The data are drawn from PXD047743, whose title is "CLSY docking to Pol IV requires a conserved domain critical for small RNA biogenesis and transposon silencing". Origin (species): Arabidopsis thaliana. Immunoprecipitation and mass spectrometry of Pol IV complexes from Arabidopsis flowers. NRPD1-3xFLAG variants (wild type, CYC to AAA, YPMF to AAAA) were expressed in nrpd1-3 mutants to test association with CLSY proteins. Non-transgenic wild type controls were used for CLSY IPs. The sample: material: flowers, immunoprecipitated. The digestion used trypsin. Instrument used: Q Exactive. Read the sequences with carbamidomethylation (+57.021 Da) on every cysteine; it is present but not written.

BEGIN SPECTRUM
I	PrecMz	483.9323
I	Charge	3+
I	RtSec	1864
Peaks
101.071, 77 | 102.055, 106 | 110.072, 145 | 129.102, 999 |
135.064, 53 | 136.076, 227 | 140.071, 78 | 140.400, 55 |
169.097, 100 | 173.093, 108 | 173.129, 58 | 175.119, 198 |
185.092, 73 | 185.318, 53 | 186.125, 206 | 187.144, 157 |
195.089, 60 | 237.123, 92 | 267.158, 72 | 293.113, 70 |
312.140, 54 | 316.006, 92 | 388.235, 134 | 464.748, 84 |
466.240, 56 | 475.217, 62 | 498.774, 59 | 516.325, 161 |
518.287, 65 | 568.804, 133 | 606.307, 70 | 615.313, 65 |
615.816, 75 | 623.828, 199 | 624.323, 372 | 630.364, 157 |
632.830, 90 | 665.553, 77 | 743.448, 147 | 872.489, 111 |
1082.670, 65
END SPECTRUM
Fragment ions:
175.12	y1 +R
388.24	y3 +NV
516.33	y4 +K
630.36	y5 +N
743.45	y6 +L
872.49	y7 +E
518.29	y8(2+) +Y
568.80	y9(2+) +T
632.83	y10(2+) +Q
186.13	b2 +GK
623.83	y10-H2O(2+)
624.32	y10-NH3(2+)
169.10	b2-NH3
293.11	int(YE)
101.07	imm(Q)
102.06	imm(E)
136.08	imm(Y)
Interpretation: GKQTYELNKNVR
ID confidence: 99%
PTMs: none
Theoretical neutral mass: 1448.7736 Da
Mass error: +1.0 ppm
Intensity explained: 48%
Bonds covered: 9 of 11
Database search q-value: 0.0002
Order taken from the database: G1-K2, N10-V11